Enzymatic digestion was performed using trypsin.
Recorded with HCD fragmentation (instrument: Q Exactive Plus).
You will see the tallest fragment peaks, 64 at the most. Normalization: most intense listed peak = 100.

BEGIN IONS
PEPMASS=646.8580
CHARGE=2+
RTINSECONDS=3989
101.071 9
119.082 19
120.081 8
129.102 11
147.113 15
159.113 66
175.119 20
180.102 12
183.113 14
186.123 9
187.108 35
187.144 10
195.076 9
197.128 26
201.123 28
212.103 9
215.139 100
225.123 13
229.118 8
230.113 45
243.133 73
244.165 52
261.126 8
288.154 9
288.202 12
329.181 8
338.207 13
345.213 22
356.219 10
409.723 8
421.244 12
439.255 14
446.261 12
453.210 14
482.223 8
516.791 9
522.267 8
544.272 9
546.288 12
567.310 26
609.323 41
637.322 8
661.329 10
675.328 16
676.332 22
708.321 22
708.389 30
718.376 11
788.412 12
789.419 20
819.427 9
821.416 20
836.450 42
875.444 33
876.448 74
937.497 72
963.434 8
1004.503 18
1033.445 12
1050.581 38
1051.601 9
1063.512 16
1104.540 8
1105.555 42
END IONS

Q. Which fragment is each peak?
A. 101.071 Imm-Q | 129.102 y1-H2O | 147.113 y1 | 212.103 int. TQ-H2O | 215.139 a2 | 225.123 b2-H2O | 230.113 int. TQ | 243.133 b2 | 244.165 y2 | 329.181 int. TQV | 338.207 b3-H2O | 345.213 y3 | 356.219 b3 | 409.723 y7-H2O(2+) | 439.255 b4-H2O | 446.261 y4 | 516.791 y9-H2O(2+) | 567.310 b5-H2O | 609.323 y5 | 708.389 y6 | 819.427 y7-NH3 | 836.450 y7 | 937.497 y8 | 1050.581 y9

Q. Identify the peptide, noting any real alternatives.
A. ELLTQVYTTPK (99%)
Probably mixed in: SVTQSLEEEIR (2+, m/z 645.83): 175.119 y1 | 187.108 b2 | 288.154 b3 | 288.202 y2 | 546.288 y4 | 675.328 y5 | 788.412 y6 | 875.444 y7